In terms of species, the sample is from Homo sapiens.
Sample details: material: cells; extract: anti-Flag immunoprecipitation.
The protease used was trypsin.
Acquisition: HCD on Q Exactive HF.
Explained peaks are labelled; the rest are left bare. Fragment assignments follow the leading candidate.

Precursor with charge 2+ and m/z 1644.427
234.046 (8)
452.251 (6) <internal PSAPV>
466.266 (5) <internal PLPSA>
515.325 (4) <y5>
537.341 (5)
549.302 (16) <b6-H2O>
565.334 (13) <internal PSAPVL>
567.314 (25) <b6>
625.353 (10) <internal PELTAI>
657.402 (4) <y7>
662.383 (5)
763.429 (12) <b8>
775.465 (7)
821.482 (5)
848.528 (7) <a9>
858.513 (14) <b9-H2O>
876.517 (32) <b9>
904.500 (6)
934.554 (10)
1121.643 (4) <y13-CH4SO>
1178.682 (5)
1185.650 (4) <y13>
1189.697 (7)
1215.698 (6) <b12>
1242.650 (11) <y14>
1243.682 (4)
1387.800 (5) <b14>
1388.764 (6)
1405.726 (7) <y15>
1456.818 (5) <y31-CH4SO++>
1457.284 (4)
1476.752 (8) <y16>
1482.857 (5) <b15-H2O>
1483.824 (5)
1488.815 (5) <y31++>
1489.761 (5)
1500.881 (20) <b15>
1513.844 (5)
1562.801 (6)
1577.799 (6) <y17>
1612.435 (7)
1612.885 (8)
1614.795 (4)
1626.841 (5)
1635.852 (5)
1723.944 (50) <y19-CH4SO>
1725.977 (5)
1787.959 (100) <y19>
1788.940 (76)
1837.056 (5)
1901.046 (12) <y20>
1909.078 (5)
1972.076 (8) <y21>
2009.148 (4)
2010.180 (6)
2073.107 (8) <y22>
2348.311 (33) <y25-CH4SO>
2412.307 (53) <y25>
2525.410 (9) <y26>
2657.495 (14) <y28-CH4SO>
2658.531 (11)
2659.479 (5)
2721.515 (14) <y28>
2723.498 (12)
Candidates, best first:
1. TPLPSAPVLPELTAIPLTAYGPM(+15.99)AAAAAAAAVVR - 0.90
Modifications: oxidation on M23 | Chemical formula: C150H247N37O43S | Explained intensity: 68% | Backbone bonds with an ion: 15 of 33 | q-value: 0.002 | Source protein: RNA-binding protein Musashi homolog 1 (MSI1, O43347) | Species: Homo sapiens | Observed mass: 3286.839 Da